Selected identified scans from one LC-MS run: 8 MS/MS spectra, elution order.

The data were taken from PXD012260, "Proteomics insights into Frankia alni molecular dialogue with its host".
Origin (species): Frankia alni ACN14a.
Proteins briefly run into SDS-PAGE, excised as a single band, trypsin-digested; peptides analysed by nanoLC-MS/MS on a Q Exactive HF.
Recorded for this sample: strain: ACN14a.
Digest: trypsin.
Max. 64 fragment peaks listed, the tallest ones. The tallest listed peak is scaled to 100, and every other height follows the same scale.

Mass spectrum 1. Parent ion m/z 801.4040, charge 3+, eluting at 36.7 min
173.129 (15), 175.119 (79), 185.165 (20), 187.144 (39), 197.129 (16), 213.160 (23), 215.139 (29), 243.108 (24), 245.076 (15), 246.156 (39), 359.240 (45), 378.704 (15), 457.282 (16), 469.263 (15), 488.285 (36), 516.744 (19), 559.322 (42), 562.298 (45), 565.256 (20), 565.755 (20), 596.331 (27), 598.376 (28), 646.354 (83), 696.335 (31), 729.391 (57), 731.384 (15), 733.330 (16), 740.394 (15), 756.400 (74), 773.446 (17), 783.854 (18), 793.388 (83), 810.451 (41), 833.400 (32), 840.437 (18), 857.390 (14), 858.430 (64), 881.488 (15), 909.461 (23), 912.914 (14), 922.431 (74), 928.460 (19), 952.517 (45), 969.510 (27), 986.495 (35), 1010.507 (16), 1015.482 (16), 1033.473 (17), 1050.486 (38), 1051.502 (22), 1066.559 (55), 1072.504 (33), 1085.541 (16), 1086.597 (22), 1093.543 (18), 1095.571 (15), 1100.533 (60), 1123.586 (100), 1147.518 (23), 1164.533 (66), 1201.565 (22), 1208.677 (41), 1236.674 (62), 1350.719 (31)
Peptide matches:
* ITLNRPDAANGLNQEM[+15.9949]SAELAR via the M+2 peak [near certain]
Mods: oxidation on M16
Matched intensity: 69%
Measured neutral mass: 2401.190 Da (M+2 peak)
Peak identities:
173.129 (15) "unknown", 175.119 (79) "y1", 185.165 (20) "unknown", 187.144 (39) "a2", 197.129 (16) "b2-H2O", 213.160 (23) "unknown", 215.139 (29) "b2", 243.108 (24) "internal NQ", 245.076 (15) "unknown", 246.156 (39) "y2", 359.240 (45) "y3", 378.704 (15) "unknown", 457.282 (16) "unknown", 469.263 (15) "unknown", 488.285 (36) "y4", 516.744 (19) "y9-H2O++", 559.322 (42) "y5", 562.298 (45) "b11++", 565.256 (20) "unknown", 565.755 (20) "unknown", 596.331 (27) "unknown", 598.376 (28) "b5", 646.354 (83) "y6", 696.335 (31) "unknown", 729.391 (57) "y7-CH4SO", 731.384 (15) "b14-NH3++", 733.330 (16) "unknown", 740.394 (15) "unknown", 756.400 (74) "unknown", 773.446 (17) "unknown", 783.854 (18) "unknown", 793.388 (83) "y7", 810.451 (41) "b7", 833.400 (32) "unknown", 840.437 (18) "unknown", 857.390 (14) "unknown", 858.430 (64) "y8-CH4SO", 881.488 (15) "b8", 909.461 (23) "unknown", 912.914 (14) "unknown", 922.431 (74) "y8", 928.460 (19) "unknown", 952.517 (45) "b9", 969.510 (27) "unknown", 986.495 (35) "y9-CH4SO", 1010.507 (16) "unknown", 1015.482 (16) "unknown", 1033.473 (17) "y9-NH3", 1050.486 (38) "y9", 1051.502 (22) "unknown", 1066.559 (55) "b10", 1072.504 (33) "unknown", 1085.541 (16) "unknown", 1086.597 (22) "unknown", 1093.543 (18) "y20++", 1095.571 (15) "unknown", 1100.533 (60) "y10-CH4SO", 1123.586 (100) "b11", 1147.518 (23) "y10-NH3", 1164.533 (66) "y10", 1201.565 (22) "unknown", 1208.677 (41) "a12", 1236.674 (62) "b12", 1350.719 (31) "b13"

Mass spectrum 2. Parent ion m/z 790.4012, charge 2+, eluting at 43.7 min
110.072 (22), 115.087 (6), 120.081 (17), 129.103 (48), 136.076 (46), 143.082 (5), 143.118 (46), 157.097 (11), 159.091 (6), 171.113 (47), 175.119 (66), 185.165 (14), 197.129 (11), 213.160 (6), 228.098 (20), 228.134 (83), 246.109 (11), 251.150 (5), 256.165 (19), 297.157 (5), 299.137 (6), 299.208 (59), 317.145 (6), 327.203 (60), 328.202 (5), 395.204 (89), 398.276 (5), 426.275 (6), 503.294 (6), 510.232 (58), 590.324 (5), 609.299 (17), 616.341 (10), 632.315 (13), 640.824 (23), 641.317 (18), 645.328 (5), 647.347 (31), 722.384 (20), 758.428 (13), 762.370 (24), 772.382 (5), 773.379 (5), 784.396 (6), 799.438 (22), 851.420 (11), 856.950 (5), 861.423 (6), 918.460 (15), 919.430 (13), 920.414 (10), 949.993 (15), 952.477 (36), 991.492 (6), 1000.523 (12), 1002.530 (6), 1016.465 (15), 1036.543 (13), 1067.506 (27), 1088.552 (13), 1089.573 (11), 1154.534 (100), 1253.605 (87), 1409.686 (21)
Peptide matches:
* AVGVVSDTELVN[+0.9840]GYR [near certain]
Mods: deamidation on N12
Matched intensity: 68%
Measured neutral mass: 1578.788 Da
Peak identities:
110.072 (22) "unknown", 115.087 (6) "unknown", 120.081 (17) "unknown", 129.103 (48) "internal VG-CO", 136.076 (46) "Imm-Y", 143.082 (5) "unknown", 143.118 (46) "a2", 157.097 (11) "internal VG", 159.091 (6) "unknown", 171.113 (47) "b2", 175.119 (66) "y1", 185.165 (14) "internal LV-CO", 197.129 (11) "unknown", 213.160 (6) "internal LV", 228.098 (20) "unknown", 228.134 (83) "b3", 246.109 (11) "unknown", 251.150 (5) "unknown", 256.165 (19) "internal VGV", 297.157 (5) "unknown", 299.137 (6) "unknown", 299.208 (59) "a4", 317.145 (6) "unknown", 327.203 (60) "b4", 328.202 (5) "unknown", 395.204 (89) "y3", 398.276 (5) "a5", 426.275 (6) "b5", 503.294 (6) "unknown", 510.232 (58) "y4", 590.324 (5) "unknown", 609.299 (17) "y5", 616.341 (10) "unknown", 632.315 (13) "unknown", 640.824 (23) "unknown", 641.317 (18) "unknown", 645.328 (5) "unknown", 647.347 (31) "unknown", 722.384 (20) "y6", 758.428 (13) "unknown", 762.370 (24) "unknown", 772.382 (5) "unknown", 773.379 (5) "unknown", 784.396 (6) "unknown", 799.438 (22) "unknown", 851.420 (11) "y7", 856.950 (5) "unknown", 861.423 (6) "unknown", 918.460 (15) "unknown", 919.430 (13) "unknown", 920.414 (10) "unknown", 949.993 (15) "unknown", 952.477 (36) "y8", 991.492 (6) "unknown", 1000.523 (12) "unknown", 1002.530 (6) "unknown", 1016.465 (15) "unknown", 1036.543 (13) "unknown", 1067.506 (27) "y9", 1088.552 (13) "unknown", 1089.573 (11) "unknown", 1154.534 (100) "y10", 1253.605 (87) "y11", 1409.686 (21) "y13"

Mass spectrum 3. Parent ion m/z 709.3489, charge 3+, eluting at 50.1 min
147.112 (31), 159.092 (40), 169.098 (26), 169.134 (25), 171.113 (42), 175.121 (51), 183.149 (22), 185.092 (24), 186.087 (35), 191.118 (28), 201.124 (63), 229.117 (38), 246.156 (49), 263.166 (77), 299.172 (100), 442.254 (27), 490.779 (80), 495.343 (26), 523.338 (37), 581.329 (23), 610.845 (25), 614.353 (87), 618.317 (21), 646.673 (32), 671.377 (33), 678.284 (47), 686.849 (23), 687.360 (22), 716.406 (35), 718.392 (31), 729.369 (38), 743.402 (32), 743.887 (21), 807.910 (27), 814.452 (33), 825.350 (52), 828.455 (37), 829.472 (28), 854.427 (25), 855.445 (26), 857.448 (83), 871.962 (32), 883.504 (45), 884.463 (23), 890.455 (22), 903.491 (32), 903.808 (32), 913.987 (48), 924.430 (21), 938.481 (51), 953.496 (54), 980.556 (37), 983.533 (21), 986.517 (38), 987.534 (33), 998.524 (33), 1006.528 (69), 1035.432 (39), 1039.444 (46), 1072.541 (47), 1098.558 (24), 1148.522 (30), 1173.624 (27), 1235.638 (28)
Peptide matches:
* HPENEAFVDVSAVDPLEQK via the M+2 peak [near certain]
Mods: none
Matched intensity: 20%
Measured neutral mass: 2125.025 Da (M+2 peak)
Peak identities:
147.112 (31) "y1", 159.092 (40) "unknown", 169.098 (26) "unknown", 169.134 (25) "unknown", 171.113 (42) "unknown", 175.121 (51) "unknown", 183.149 (22) "unknown", 185.092 (24) "unknown", 186.087 (35) "unknown", 191.118 (28) "unknown", 201.124 (63) "unknown", 229.117 (38) "unknown", 246.156 (49) "unknown", 263.166 (77) "unknown", 299.172 (100) "y5-NH3++", 442.254 (27) "unknown", 490.779 (80) "unknown", 495.343 (26) "unknown", 523.338 (37) "unknown", 581.329 (23) "unknown", 610.845 (25) "unknown", 614.353 (87) "y5", 618.317 (21) "unknown", 646.673 (32) "unknown", 671.377 (33) "unknown", 678.284 (47) "b6", 686.849 (23) "unknown", 687.360 (22) "unknown", 716.406 (35) "unknown", 718.392 (31) "unknown", 729.369 (38) "y6", 743.402 (32) "unknown", 743.887 (21) "unknown", 807.910 (27) "unknown", 814.452 (33) "unknown", 825.350 (52) "b7", 828.455 (37) "y7", 829.472 (28) "unknown", 854.427 (25) "unknown", 855.445 (26) "unknown", 857.448 (83) "unknown", 871.962 (32) "unknown", 883.504 (45) "unknown", 884.463 (23) "unknown", 890.455 (22) "unknown", 903.491 (32) "unknown", 903.808 (32) "unknown", 913.987 (48) "unknown", 924.430 (21) "b8", 938.481 (51) "unknown", 953.496 (54) "unknown", 980.556 (37) "unknown", 983.533 (21) "unknown", 986.517 (38) "y9", 987.534 (33) "unknown", 998.524 (33) "unknown", 1006.528 (69) "unknown", 1035.432 (39) "unknown", 1039.444 (46) "b9", 1072.541 (47) "unknown", 1098.558 (24) "unknown", 1148.522 (30) "unknown", 1173.624 (27) "unknown", 1235.638 (28) "unknown"

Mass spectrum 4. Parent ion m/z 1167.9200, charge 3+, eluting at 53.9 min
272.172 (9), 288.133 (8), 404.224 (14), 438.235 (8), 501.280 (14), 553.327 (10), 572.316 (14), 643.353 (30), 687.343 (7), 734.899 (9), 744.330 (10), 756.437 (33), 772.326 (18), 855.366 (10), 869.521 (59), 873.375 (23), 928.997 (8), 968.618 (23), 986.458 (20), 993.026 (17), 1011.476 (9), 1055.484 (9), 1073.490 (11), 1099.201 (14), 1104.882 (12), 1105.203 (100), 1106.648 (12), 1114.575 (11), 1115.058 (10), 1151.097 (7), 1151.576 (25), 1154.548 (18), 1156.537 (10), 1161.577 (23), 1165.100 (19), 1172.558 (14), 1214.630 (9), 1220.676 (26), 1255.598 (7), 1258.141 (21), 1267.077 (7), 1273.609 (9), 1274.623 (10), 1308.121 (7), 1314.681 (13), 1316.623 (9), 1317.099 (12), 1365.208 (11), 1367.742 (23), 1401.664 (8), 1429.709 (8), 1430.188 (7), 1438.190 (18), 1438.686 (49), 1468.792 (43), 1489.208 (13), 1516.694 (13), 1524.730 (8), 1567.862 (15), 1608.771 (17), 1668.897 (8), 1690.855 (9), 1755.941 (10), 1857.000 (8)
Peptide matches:
* GTFVDDHTLSVTGADGATSTVTFDHVIIAAGATPR via the M+1 peak [near certain]
Mods: none
Matched intensity: 63%
Measured neutral mass: 3500.738 Da (M+1 peak)
Peak identities:
272.172 (9) "y2", 288.133 (8) "b3-H2O", 404.224 (14) "unknown", 438.235 (8) "unknown", 501.280 (14) "y5", 553.327 (10) "y11++", 572.316 (14) "y6", 643.353 (30) "y7", 687.343 (7) "unknown", 734.899 (9) "y14++", 744.330 (10) "a7", 756.437 (33) "y8", 772.326 (18) "b7", 855.366 (10) "b8-H2O", 869.521 (59) "y9", 873.375 (23) "b8", 928.997 (8) "y18++", 968.618 (23) "unknown", 986.458 (20) "b9", 993.026 (17) "y20++", 1011.476 (9) "unknown", 1055.484 (9) "b10-H2O", 1073.490 (11) "b10", 1099.201 (14) "unknown", 1104.882 (12) "unknown", 1105.203 (100) "unknown", 1106.648 (12) "unknown", 1114.575 (11) "y23++", 1115.058 (10) "unknown", 1151.097 (7) "unknown", 1151.576 (25) "unknown", 1154.548 (18) "b11-H2O", 1156.537 (10) "unknown", 1161.577 (23) "precursor-H2O+++", 1165.100 (19) "y24++", 1172.558 (14) "b11", 1214.630 (9) "y25++", 1220.676 (26) "y12", 1255.598 (7) "b12-H2O", 1258.141 (21) "y26++", 1267.077 (7) "b25++", 1273.609 (9) "b12", 1274.623 (10) "b12 M+1", 1308.121 (7) "unknown", 1314.681 (13) "y27++", 1316.623 (9) "b26++", 1317.099 (12) "unknown", 1365.208 (11) "y28++", 1367.742 (23) "y13", 1401.664 (8) "b14", 1429.709 (8) "b28++", 1430.188 (7) "unknown", 1438.190 (18) "unknown", 1438.686 (49) "unknown", 1468.792 (43) "y14", 1489.208 (13) "unknown", 1516.694 (13) "b15", 1524.730 (8) "unknown", 1567.862 (15) "y15", 1608.771 (17) "unknown", 1668.897 (8) "y16", 1690.855 (9) "unknown", 1755.941 (10) "y17", 1857.000 (8) "y18"

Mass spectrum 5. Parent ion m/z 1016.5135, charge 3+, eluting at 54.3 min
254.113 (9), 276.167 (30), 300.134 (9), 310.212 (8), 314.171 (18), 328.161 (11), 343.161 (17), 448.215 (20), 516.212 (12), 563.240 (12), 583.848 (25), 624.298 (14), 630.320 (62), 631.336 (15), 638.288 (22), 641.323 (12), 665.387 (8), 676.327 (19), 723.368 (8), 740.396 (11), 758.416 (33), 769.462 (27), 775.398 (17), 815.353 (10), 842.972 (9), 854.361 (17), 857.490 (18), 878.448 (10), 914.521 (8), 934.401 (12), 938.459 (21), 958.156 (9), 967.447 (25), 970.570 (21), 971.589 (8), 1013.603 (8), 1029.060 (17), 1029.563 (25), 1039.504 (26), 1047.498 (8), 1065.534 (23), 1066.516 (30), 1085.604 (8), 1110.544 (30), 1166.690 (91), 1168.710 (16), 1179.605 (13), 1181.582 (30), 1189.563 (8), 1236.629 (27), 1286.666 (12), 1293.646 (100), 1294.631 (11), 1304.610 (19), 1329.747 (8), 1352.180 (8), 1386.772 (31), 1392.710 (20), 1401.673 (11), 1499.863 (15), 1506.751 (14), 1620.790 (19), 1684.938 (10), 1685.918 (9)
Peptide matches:
* SSPAMTDDAITEAAGQLGYPVLVKPSAGGGGK via the M+2 peak [very likely]
Mods: none
Matched intensity: 38%
Measured neutral mass: 3046.519 Da (M+2 peak)
Peak identities:
254.113 (9) "b3-H2O", 276.167 (30) "unknown", 300.134 (9) "unknown", 310.212 (8) "internal PVL", 314.171 (18) "unknown", 328.161 (11) "internal AAGQ", 343.161 (17) "b4", 448.215 (20) "unknown", 516.212 (12) "internal PAMTD", 563.240 (12) "unknown", 583.848 (25) "y13++", 624.298 (14) "unknown", 630.320 (62) "y8", 631.336 (15) "unknown", 638.288 (22) "unknown", 641.323 (12) "unknown", 665.387 (8) "y14++", 676.327 (19) "unknown", 723.368 (8) "unknown", 740.396 (11) "y9-H2O", 758.416 (33) "y9", 769.462 (27) "unknown", 775.398 (17) "unknown", 815.353 (10) "unknown", 842.972 (9) "y18++", 854.361 (17) "unknown", 857.490 (18) "y10", 878.448 (10) "unknown", 914.521 (8) "unknown", 934.401 (12) "unknown", 938.459 (21) "unknown", 958.156 (9) "unknown", 967.447 (25) "unknown", 970.570 (21) "y11", 971.589 (8) "unknown", 1013.603 (8) "unknown", 1029.060 (17) "y22++", 1029.563 (25) "y22++ M+1", 1039.504 (26) "unknown", 1047.498 (8) "unknown", 1065.534 (23) "unknown", 1066.516 (30) "unknown", 1085.604 (8) "y23++", 1110.544 (30) "unknown", 1166.690 (91) "y13", 1168.710 (16) "unknown", 1179.605 (13) "unknown", 1181.582 (30) "unknown", 1189.563 (8) "unknown", 1236.629 (27) "unknown", 1286.666 (12) "y27++", 1293.646 (100) "unknown", 1294.631 (11) "unknown", 1304.610 (19) "unknown", 1329.747 (8) "y14", 1352.180 (8) "y28++", 1386.772 (31) "y15", 1392.710 (20) "unknown", 1401.673 (11) "unknown", 1499.863 (15) "y16", 1506.751 (14) "unknown", 1620.790 (19) "unknown", 1684.938 (10) "y18", 1685.918 (9) "unknown"

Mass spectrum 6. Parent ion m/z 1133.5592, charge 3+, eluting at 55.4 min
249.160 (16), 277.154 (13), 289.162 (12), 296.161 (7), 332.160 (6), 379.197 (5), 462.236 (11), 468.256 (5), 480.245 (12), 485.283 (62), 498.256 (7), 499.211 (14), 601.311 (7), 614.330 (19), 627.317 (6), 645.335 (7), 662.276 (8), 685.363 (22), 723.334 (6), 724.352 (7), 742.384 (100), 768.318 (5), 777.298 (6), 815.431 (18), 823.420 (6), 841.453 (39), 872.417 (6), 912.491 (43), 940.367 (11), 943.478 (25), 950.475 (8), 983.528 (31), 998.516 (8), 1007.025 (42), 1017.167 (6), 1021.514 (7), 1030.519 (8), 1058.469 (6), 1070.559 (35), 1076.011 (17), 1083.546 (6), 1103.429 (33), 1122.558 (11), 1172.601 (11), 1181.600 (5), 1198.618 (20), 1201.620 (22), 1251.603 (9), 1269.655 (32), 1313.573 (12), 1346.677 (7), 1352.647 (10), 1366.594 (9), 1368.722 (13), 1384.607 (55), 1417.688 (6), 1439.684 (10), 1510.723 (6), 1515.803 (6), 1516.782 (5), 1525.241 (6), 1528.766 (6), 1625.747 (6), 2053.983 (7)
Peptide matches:
* YYDPQTGDYPIAPPTTTFVAQSAAVGAEPVGGR via the M+2 peak [near certain]
Mods: none
Matched intensity: 66%
Measured neutral mass: 3397.656 Da (M+2 peak)
Peak identities:
249.160 (16) "unknown", 277.154 (13) "unknown", 289.162 (12) "y3", 296.161 (7) "internal PPT", 332.160 (6) "unknown", 379.197 (5) "unknown", 462.236 (11) "unknown", 468.256 (5) "y5-NH3", 480.245 (12) "unknown", 485.283 (62) "y5", 498.256 (7) "internal PPTTT", 499.211 (14) "internal PQTGD", 601.311 (7) "unknown", 614.330 (19) "y6", 627.317 (6) "unknown", 645.335 (7) "unknown", 662.276 (8) "internal PQTGDY", 685.363 (22) "y7", 723.334 (6) "unknown", 724.352 (7) "unknown", 742.384 (100) "y8", 768.318 (5) "b6", 777.298 (6) "unknown", 815.431 (18) "unknown", 823.420 (6) "unknown", 841.453 (39) "y9", 872.417 (6) "unknown", 912.491 (43) "y10", 940.367 (11) "b8", 943.478 (25) "unknown", 950.475 (8) "unknown", 983.528 (31) "y11", 998.516 (8) "y21-NH3++", 1007.025 (42) "y21++", 1017.167 (6) "unknown", 1021.514 (7) "unknown", 1030.519 (8) "unknown", 1058.469 (6) "unknown", 1070.559 (35) "y12", 1076.011 (17) "unknown", 1083.546 (6) "unknown", 1103.429 (33) "b9", 1122.558 (11) "unknown", 1172.601 (11) "unknown", 1181.600 (5) "y13-NH3", 1198.618 (20) "y13", 1201.620 (22) "unknown", 1251.603 (9) "unknown", 1269.655 (32) "y14", 1313.573 (12) "b11", 1346.677 (7) "unknown", 1352.647 (10) "unknown", 1366.594 (9) "b12-H2O", 1368.722 (13) "y15", 1384.607 (55) "b12", 1417.688 (6) "unknown", 1439.684 (10) "unknown", 1510.723 (6) "unknown", 1515.803 (6) "y16", 1516.782 (5) "unknown", 1525.241 (6) "unknown", 1528.766 (6) "unknown", 1625.747 (6) "unknown", 2053.983 (7) "unknown"

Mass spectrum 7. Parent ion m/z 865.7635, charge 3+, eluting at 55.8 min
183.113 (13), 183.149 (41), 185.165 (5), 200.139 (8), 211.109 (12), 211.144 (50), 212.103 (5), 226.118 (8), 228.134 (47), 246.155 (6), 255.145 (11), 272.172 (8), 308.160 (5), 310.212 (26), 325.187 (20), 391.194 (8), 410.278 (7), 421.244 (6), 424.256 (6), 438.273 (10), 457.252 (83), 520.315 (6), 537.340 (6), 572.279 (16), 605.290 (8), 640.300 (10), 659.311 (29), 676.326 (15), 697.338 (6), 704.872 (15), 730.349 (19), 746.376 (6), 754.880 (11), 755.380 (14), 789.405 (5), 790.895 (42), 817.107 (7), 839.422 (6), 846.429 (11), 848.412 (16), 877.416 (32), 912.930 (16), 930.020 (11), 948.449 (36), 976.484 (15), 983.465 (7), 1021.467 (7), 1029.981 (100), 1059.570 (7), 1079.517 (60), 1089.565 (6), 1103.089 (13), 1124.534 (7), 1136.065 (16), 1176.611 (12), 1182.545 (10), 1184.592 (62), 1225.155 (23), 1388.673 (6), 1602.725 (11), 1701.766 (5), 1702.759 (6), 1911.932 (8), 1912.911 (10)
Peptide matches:
* INPLVYAEDGDRYLVFASN[+0.9840]GGAPR [near certain]
Mods: deamidation on N19
Matched intensity: 76%
Measured neutral mass: 2594.269 Da
Peak identities:
183.113 (13) "unknown", 183.149 (41) "internal PL-CO", 185.165 (5) "unknown", 200.139 (8) "a2", 211.109 (12) "b2-NH3", 211.144 (50) "internal PL", 212.103 (5) "internal NP", 226.118 (8) "internal GAP", 228.134 (47) "b2", 246.155 (6) "unknown", 255.145 (11) "y2-NH3", 272.172 (8) "y2", 308.160 (5) "b3-NH3", 310.212 (26) "internal PLV", 325.187 (20) "b3", 391.194 (8) "unknown", 410.278 (7) "a4", 421.244 (6) "b4-NH3", 424.256 (6) "internal NPLV", 438.273 (10) "b4", 457.252 (83) "y5", 520.315 (6) "b5-NH3", 537.340 (6) "b5", 572.279 (16) "y6", 605.290 (8) "unknown", 640.300 (10) "unknown", 659.311 (29) "y7", 676.326 (15) "unknown", 697.338 (6) "unknown", 704.872 (15) "y13++", 730.349 (19) "y8", 746.376 (6) "unknown", 754.880 (11) "unknown", 755.380 (14) "unknown", 789.405 (5) "unknown", 790.895 (42) "y15++", 817.107 (7) "unknown", 839.422 (6) "unknown", 846.429 (11) "unknown", 848.412 (16) "y16++", 877.416 (32) "y9", 912.930 (16) "y17++", 930.020 (11) "unknown", 948.449 (36) "y18++", 976.484 (15) "y10", 983.465 (7) "unknown", 1021.467 (7) "y19-NH3++", 1029.981 (100) "y19++", 1059.570 (7) "unknown", 1079.517 (60) "y20++", 1089.565 (6) "y11", 1103.089 (13) "unknown", 1124.534 (7) "unknown", 1136.065 (16) "y21++", 1176.611 (12) "unknown", 1182.545 (10) "unknown", 1184.592 (62) "y22++", 1225.155 (23) "unknown", 1388.673 (6) "unknown", 1602.725 (11) "unknown", 1701.766 (5) "unknown", 1702.759 (6) "unknown", 1911.932 (8) "unknown", 1912.911 (10) "unknown"

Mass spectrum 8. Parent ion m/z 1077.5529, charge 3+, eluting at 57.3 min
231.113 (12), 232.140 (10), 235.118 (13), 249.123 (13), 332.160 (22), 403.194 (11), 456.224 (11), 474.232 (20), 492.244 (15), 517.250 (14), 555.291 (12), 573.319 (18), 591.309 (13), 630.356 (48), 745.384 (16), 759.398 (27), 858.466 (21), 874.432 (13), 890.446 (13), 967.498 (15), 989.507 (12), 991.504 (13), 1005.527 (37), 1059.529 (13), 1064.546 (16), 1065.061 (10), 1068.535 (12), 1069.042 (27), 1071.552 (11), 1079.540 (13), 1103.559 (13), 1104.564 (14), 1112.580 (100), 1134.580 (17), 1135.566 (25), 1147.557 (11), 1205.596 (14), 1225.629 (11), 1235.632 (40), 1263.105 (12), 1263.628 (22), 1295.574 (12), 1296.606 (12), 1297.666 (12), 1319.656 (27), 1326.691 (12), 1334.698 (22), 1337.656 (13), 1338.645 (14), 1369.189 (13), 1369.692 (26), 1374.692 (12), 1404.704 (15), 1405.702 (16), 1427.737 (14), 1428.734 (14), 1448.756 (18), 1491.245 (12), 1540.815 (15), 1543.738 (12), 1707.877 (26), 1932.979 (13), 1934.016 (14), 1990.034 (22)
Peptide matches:
* FTTAAVLDADPHGPQPYLVTEFVEGPTLSR via the M+2 peak [near certain]
Mods: none
Matched intensity: 57%
Measured neutral mass: 3229.637 Da (M+2 peak)
Peak identities:
231.113 (12) "b2-H2O", 232.140 (10) "unknown", 235.118 (13) "internal PH", 249.123 (13) "b2", 332.160 (22) "b3-H2O", 403.194 (11) "b4-H2O", 456.224 (11) "unknown", 474.232 (20) "b5-H2O", 492.244 (15) "b5", 517.250 (14) "internal PHGPQ", 555.291 (12) "unknown", 573.319 (18) "unknown", 591.309 (13) "b6", 630.356 (48) "y6", 745.384 (16) "unknown", 759.398 (27) "y7", 858.466 (21) "y8", 874.432 (13) "unknown", 890.446 (13) "b9", 967.498 (15) "unknown", 989.507 (12) "unknown", 991.504 (13) "unknown", 1005.527 (37) "y9", 1059.529 (13) "unknown", 1064.546 (16) "unknown", 1065.061 (10) "unknown", 1068.535 (12) "unknown", 1069.042 (27) "unknown", 1071.552 (11) "unknown", 1079.540 (13) "unknown", 1103.559 (13) "b21-H2O++", 1104.564 (14) "unknown", 1112.580 (100) "y20++", 1134.580 (17) "y10", 1135.566 (25) "unknown", 1147.557 (11) "unknown", 1205.596 (14) "y22++", 1225.629 (11) "unknown", 1235.632 (40) "y11", 1263.105 (12) "y23++", 1263.628 (22) "unknown", 1295.574 (12) "unknown", 1296.606 (12) "b13", 1297.666 (12) "unknown", 1319.656 (27) "y24++", 1326.691 (12) "unknown", 1334.698 (22) "y12", 1337.656 (13) "unknown", 1338.645 (14) "unknown", 1369.189 (13) "y25++", 1369.692 (26) "y25++ M+1", 1374.692 (12) "unknown", 1404.704 (15) "y26++", 1405.702 (16) "unknown", 1427.737 (14) "unknown", 1428.734 (14) "unknown", 1448.756 (18) "unknown", 1491.245 (12) "unknown", 1540.815 (15) "unknown", 1543.738 (12) "unknown", 1707.877 (26) "y15", 1932.979 (13) "y17", 1934.016 (14) "unknown", 1990.034 (22) "y18"